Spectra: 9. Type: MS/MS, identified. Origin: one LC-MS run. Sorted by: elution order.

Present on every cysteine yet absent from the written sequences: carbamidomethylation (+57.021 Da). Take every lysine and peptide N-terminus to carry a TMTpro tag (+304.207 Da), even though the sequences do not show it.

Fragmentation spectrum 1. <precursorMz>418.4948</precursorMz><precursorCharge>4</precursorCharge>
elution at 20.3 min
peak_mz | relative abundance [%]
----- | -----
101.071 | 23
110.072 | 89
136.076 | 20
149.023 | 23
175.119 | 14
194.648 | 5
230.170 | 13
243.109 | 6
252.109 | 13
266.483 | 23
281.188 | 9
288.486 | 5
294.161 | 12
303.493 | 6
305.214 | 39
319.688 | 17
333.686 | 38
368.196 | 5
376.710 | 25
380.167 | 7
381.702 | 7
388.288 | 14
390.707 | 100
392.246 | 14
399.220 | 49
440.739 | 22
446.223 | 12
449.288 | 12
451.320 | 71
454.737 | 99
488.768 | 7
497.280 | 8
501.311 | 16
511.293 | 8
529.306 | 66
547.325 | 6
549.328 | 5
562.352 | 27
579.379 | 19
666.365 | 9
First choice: SHHNQLAQK (99%)
Mods: only the fixed ones
Mass error: -0.5 ppm
Intensity explained: 69%
Protein match: Nuclear migration protein nudC (NUDC, Q9Y266)
Order not shown by the fragments: L6-A7
Ions assigned:
101.07 → imm. Q
110.07 → imm. H
243.11 → int(NQ)
252.11 → int(HN)
303.49 → b(5)^3
305.21 → whole tag
333.69 → b(3)^2
380.17 → int(HNQ)
381.70 → b(4)-H2O^2
390.71 → b(4)^2
392.25 → b(1)
446.22 → b(5)-NH3^2
451.32 → y(1)
454.74 → b(5)^2
501.31 → a(2)
511.29 → b(2)-H2O
529.31 → b(2)
562.35 → y(2)-NH3
579.38 → y(2)
666.37 → b(3)

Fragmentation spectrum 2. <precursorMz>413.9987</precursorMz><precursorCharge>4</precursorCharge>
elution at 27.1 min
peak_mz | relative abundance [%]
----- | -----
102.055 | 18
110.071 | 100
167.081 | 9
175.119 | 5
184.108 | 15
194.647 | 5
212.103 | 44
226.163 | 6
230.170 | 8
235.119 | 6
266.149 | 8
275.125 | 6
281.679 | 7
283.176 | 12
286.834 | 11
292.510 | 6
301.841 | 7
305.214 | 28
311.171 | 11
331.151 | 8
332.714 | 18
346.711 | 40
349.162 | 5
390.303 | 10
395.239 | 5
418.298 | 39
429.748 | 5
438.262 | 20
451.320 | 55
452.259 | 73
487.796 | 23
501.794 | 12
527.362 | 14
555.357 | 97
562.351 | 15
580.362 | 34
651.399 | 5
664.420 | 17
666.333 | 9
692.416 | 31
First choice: IHHPNVAEK (99%)
Mods: only the fixed ones
Mass error: +0.1 ppm
Intensity explained: 83%
Order not shown by the fragments: none
Ions assigned:
102.06 → imm. E
110.07 → imm. H
184.11 → int(PN-CO)
212.10 → int(PN)
226.16 → y(1)^2
235.12 → int(HP)
275.13 → int(HH)
281.68 → y(2)-H2O^2
301.84 → b(5)^3
305.21 → whole tag
311.17 → int(PNV)
346.71 → b(3)^2
349.16 → int(HPN)
390.30 → a(1)
395.24 → b(4)^2
418.30 → b(1)
451.32 → y(1)
452.26 → b(5)^2
501.79 → b(6)^2
527.36 → a(2)
555.36 → b(2)
562.35 → y(2)-H2O
580.36 → y(2)
651.40 → y(3)
664.42 → a(3)
692.42 → b(3)

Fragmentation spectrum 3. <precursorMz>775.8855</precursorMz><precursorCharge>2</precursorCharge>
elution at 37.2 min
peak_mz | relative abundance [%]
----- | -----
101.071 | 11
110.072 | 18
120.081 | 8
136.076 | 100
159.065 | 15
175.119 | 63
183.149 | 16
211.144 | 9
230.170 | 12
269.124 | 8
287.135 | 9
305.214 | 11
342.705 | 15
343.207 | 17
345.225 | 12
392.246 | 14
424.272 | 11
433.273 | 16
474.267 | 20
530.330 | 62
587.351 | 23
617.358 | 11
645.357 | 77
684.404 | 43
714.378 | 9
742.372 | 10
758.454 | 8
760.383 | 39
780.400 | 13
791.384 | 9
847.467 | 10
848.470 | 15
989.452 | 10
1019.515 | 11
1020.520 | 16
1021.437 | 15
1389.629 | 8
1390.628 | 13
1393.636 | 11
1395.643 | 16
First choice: QEGGDN(+0.98)DLIER (99%)
Mods: deamidation on N6
Mass error: +1.3 ppm
Intensity explained: 41%
Protein match: Adenylosuccinate lyase (ADSL, P30566)
Order not shown by the fragments: G3-D5, L8-E10
Ions assigned:
101.07 → imm. Q
175.12 → y(1)
287.14 → y(2)-NH3
305.21 → whole tag
433.27 → b(1)
530.33 → y(4)
645.36 → y(5)
742.37 → y(6)-H2O
760.38 → y(6)
791.38 → b(5)
989.45 → y(9)
1021.44 → b(7)

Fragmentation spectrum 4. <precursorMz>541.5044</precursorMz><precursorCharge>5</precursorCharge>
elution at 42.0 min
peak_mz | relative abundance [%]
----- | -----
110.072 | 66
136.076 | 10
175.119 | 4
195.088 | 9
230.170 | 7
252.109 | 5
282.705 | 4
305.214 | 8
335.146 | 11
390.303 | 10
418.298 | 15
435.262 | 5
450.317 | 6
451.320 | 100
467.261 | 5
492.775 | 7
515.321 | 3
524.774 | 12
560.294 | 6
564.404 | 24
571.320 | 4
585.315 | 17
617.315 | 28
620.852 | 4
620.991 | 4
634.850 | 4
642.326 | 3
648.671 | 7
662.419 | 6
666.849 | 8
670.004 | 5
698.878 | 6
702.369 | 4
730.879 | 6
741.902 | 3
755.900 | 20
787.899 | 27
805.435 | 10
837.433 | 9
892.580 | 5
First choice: IM(+15.99)RPDDANVAGNVHGGTILK with an M+1 precursor (98%)
Mods: oxidation on M2
Intensity explained: 71%
Protein match: Cytosolic acyl coenzyme A thioester hydrolase (ACOT7, O00154)
Order not shown by the fragments: M2-D5, T17-I18
Ions assigned:
110.07 → imm. H
195.09 → int(HG)
252.11 → int(HGG)
282.71 → y(2)^2
305.21 → whole tag
390.30 → a(1)
418.30 → b(1)
451.32 → y(1)
467.26 → b(5)^2
515.32 → y(7)^2
524.77 → b(6)^2
560.29 → b(7)^2
564.40 → y(2)
617.32 → b(8)^2
642.33 → b(16)^3
666.85 → b(9)^2
702.37 → b(10)^2
730.88 → b(11)^2
787.90 → b(12)^2
837.43 → b(13)^2
892.58 → y(6)

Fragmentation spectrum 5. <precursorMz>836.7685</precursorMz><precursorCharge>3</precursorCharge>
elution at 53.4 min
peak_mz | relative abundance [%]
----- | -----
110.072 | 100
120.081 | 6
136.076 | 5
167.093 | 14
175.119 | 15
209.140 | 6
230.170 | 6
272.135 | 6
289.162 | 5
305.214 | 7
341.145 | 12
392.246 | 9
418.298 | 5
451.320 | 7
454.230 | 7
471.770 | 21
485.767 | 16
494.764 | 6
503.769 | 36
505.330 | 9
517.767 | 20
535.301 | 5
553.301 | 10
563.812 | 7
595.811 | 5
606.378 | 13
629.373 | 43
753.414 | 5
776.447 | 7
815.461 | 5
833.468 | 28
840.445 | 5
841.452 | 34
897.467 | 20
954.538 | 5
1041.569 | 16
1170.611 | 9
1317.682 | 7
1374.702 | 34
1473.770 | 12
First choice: SLTM(+15.99)SGHVGFESLPDQLVNR with an M+1 precursor (99%)
Mods: oxidation on M4
Intensity explained: 76%
Protein match: Septin-10 (SEPTIN10, Q9P0V9)
Order not shown by the fragments: P14-D15, Q16-V18
Ions assigned:
110.07 → imm. H
120.08 → imm. F
175.12 → y(1)
272.14 → y(2)-NH3
289.16 → y(2)
305.21 → whole tag
341.15 → int(PDQ)
392.25 → b(1)
454.23 → int(LPDQ)
505.33 → b(2)
517.77 → b(7)^2
553.30 → int(PDQLV)
595.81 → b(9)^2
606.38 → b(3)
629.37 → y(5)
753.41 → b(4)
776.45 → b(5)-CH4SO
833.47 → b(6)-CH4SO
840.45 → b(5)
841.45 → y(7)
897.47 → b(6)
954.54 → y(8)
1041.57 → y(9)
1170.61 → y(10)
1317.68 → y(11)
1374.70 → y(12)
1473.77 → y(13)

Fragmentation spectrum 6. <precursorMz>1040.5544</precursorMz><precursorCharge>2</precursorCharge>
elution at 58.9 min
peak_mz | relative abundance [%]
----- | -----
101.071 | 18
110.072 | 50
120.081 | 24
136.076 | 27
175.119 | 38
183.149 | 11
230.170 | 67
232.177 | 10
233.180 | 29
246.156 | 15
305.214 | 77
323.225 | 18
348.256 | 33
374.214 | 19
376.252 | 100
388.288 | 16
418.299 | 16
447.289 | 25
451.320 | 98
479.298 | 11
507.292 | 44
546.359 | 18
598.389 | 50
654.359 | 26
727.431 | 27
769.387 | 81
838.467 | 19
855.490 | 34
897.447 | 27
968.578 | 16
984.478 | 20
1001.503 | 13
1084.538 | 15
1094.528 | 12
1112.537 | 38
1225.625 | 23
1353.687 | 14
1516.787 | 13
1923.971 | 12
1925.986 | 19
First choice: AMFDQSQIQEFK (99%)
Mods: only the fixed ones
Mass error: -0.7 ppm
Intensity explained: 66%
Order not shown by the fragments: none
Ions assigned:
101.07 → imm. Q
120.08 → imm. F
305.21 → whole tag
348.26 → a(1)
376.25 → b(1)
451.32 → y(1)
479.30 → a(2)
507.29 → b(2)
598.39 → y(2)
654.36 → b(3)
727.43 → y(3)
769.39 → b(4)
838.47 → y(4)-NH3
855.49 → y(4)
897.45 → b(5)
968.58 → y(5)
984.48 → b(6)
1084.54 → a(7)
1094.53 → b(7)-H2O
1112.54 → b(7)
1225.63 → b(8)
1353.69 → b(9)

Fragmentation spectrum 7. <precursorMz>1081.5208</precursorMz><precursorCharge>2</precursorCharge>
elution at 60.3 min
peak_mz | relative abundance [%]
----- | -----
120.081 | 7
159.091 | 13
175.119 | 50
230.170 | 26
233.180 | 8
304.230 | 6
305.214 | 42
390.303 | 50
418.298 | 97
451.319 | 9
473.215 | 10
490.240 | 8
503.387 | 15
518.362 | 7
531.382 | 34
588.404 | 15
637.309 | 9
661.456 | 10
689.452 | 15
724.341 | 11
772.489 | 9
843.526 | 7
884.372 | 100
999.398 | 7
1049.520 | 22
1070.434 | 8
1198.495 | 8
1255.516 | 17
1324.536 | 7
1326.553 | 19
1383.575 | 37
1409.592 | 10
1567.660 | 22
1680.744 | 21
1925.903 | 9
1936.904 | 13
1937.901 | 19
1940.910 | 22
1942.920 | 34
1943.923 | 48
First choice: LLGTM(+15.99)AGGAADCSFWER (99%)
Mods: oxidation on M5
Mass error: +0.6 ppm
Intensity explained: 72%
Protein match: Proteasome subunit beta type-5 (PSMB5, P28074)
Order not shown by the fragments: G8-A9, W15-E16
Ions assigned:
120.08 → imm. F
159.09 → imm. W
175.12 → y(1)
305.21 → whole tag
390.30 → a(1)
418.30 → b(1)
473.22 → y(3)-NH3
490.24 → y(3)
503.39 → a(2)
531.38 → b(2)
588.40 → b(3)
637.31 → y(4)
661.46 → a(4)
689.45 → b(4)
724.34 → y(5)
772.49 → b(5)-CH4SO
843.53 → b(6)-CH4SO
884.37 → y(6)
999.40 → y(7)
1049.52 → p-CH4SO^2
1070.43 → y(8)
1198.50 → y(10)
1255.52 → y(11)
1326.55 → y(12)
1409.59 → y(13)-CH4SO
1567.66 → y(15)-CH4SO
1680.74 → y(16)-CH4SO

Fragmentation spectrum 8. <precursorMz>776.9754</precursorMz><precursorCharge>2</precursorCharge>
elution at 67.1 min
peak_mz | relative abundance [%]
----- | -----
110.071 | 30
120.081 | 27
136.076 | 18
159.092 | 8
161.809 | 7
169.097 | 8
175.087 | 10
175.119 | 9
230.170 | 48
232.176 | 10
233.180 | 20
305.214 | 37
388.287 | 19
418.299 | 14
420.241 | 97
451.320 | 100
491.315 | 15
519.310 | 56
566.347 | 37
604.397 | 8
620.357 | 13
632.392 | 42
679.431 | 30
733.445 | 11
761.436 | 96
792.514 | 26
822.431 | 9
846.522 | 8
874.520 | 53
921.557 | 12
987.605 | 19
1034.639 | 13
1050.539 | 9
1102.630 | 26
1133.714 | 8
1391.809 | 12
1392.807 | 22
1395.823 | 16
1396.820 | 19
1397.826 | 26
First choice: DVLELLDK (99%)
Mods: only the fixed ones
Mass error: -0.4 ppm
Intensity explained: 66%
Protein match: 14-3-3 protein beta/alpha (YWHAB, P31946)
Order not shown by the fragments: none
Ions assigned:
305.21 → whole tag
420.24 → b(1)
451.32 → y(1)
491.32 → a(2)
519.31 → b(2)
566.35 → y(2)
604.40 → a(3)
632.39 → b(3)
679.43 → y(3)
733.45 → a(4)
761.44 → b(4)
792.51 → y(4)
846.52 → a(5)
874.52 → b(5)
921.56 → y(5)
987.61 → b(6)
1034.64 → y(6)
1102.63 → b(7)
1133.71 → y(7)

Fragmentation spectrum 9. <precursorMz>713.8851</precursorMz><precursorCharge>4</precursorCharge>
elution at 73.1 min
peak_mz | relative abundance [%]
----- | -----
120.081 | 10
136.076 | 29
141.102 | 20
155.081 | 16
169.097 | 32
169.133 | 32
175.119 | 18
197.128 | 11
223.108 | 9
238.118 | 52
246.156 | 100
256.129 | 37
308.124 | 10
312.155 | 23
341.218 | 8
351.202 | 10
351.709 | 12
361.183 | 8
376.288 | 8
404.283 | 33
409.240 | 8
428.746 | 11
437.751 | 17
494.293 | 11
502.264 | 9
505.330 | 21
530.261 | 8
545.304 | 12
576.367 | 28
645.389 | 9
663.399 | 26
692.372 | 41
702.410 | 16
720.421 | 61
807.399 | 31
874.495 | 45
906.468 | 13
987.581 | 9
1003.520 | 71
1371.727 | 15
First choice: VTASGPGLSSYGVPASLPVDFAIDAR with an M+1 precursor (99%)
Mods: only the fixed ones
Intensity explained: 91%
Protein match: Filamin-B (FLNB, O75369)
Order not shown by the fragments: P6-G7, S9-V13, P14-L17, A22-I23
Ions assigned:
120.08 → imm. F
136.08 → imm. Y
141.10 → int(PA-CO)
155.08 → int(GP)
169.10 → int(PA)
169.13 → int(VP-CO)
175.12 → y(1)
197.13 → int(VP)
238.12 → int(PAS-H2O)
246.16 → y(2)
256.13 → int(PAS)
308.12 → int(SYG)
312.16 → int(PVD)
361.18 → y(3)
376.29 → a(1)
404.28 → b(1)
502.26 → y(9)^2
505.33 → b(2)
530.26 → int(PVDFA)
545.30 → y(5)
576.37 → b(3)
645.39 → b(4)-H2O
663.40 → b(4)
692.37 → y(6)
702.41 → b(5)-H2O
720.42 → b(5)
807.40 → y(7)
874.50 → b(7)
906.47 → y(8)
987.58 → b(8)
1003.52 → y(9)
1371.73 → y(13)

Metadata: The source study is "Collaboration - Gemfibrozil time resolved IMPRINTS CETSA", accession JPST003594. The sample analysed here came from Homo sapiens. Time-resolved IMPRINTS-CETSA (thermal shift proteomics) study of PC3 prostate cancer cells treated with 1 mM gemfibrozil, to find proteins whose thermal stability changes over time after treatment. DMSO control and four treatment times (30 min, 2 h, 6 h, 12 h) in three biological replicates were TMT16-multiplexed per heating temperature and fractionated before LC-MS. Recorded for this sample: strain: PC3; fraction: 12. The peptides result from digestion with trypsin. Spectra were acquired by HCD fragmentation; the instrument was Q Exactive.